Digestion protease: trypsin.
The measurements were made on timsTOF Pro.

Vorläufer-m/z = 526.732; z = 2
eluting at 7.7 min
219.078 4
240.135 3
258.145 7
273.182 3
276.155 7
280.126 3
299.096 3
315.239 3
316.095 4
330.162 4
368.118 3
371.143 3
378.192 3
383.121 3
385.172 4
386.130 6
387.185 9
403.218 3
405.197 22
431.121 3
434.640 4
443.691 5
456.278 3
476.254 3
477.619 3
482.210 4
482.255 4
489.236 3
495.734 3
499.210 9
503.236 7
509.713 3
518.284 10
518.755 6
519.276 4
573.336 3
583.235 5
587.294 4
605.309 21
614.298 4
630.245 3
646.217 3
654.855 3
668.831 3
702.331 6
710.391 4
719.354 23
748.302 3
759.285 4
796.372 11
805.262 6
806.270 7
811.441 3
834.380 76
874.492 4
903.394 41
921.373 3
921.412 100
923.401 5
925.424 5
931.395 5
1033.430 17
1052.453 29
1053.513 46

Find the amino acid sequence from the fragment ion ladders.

With m/z 526.732 and charge 2+, the precursor has a neutral mass of 1051.449 Da.

y ladder (C-terminus first), start = water + proton (19.018):
y2 276.155: +257.137 = possibly E + K, or R + T (order not shown)
y3 405.197: +129.042 = E
y4 518.284: +113.087 = L/I
y5 605.309: +87.025 = S
y6 719.354: +114.045 = N
y7 834.380: +115.026 = D
y8 921.412: +87.032 = S
From the last y ion to the intact peptide (MH+): 131.04 = M

What the steps support is MSDNSLE(257.137 Da); they leave the rest open. L is written for L/I.

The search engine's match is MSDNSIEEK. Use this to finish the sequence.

- EK: calculated 257.138, observed 257.137
The whole peptide comes to 1051.449 Da, against 1051.449 measured.

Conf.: 0.99
Ion assignments:
- b2, 219.078
- y2-H2O, 258.145
- y2, 276.155
- b3-H2O, 316.095
- int SIE, 330.162
- y3-H2O, 387.185
- y3, 405.197
- b4-NH3, 431.121
- y4, 518.284
- y5-H2O, 587.294
- y5, 605.309
- b6-H2O, 630.245
- y6-NH3, 702.331
- y6, 719.354
- b7-H2O, 759.285
- y7, 834.380
- y8-H2O, 903.394
- y8, 921.412
- prec, 1052.453